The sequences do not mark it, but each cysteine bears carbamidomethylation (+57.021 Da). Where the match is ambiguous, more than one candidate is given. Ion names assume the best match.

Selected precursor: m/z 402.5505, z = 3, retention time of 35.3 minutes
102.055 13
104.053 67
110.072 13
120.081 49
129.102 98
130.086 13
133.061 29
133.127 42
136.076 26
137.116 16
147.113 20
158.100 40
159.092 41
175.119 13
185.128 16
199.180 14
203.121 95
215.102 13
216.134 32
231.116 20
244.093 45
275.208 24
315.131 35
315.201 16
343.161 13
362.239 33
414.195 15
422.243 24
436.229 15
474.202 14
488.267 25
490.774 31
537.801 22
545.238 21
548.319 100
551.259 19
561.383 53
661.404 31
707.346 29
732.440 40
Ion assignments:
ion	m/z
y1	147.11
y2	275.21
y3	362.24
y4	548.32
y5	661.40
y6	732.44
y8^2+	488.27
y9^2+	537.80
b2	231.12
b4	474.20
b5	545.24
y1-18	129.10
y1-17	130.09
y7-17^2+	422.24
a2	203.12
AI internal	185.13
VD internal	215.10
SK internal	216.13
DQ internal	244.09
DQA internal	315.13
VDQ internal	343.16
VDQA internal	414.20
imm. M	104.05
imm. W	159.09
Best candidate: MVDQAIWSKK
Posterior probability: 99%
Formula: C54H88N14O15S | Measured neutral mass: 1204.630 Da

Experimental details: The sample was taken from Homo sapiens. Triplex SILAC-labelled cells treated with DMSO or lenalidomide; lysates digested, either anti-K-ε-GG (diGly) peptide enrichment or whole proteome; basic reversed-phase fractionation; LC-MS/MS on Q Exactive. Conditions of this sample: extract: whole proteome; method: triplex SILAC (light/medium/heavy), basic reversed-phase fractionation, Q Exactive; silac mix: light DMSO, medium lenalidomide 1 uM, heavy lenalidomide 10 uM; fraction: 10. Cleaved with trypsin. Ions fragmented via HCD.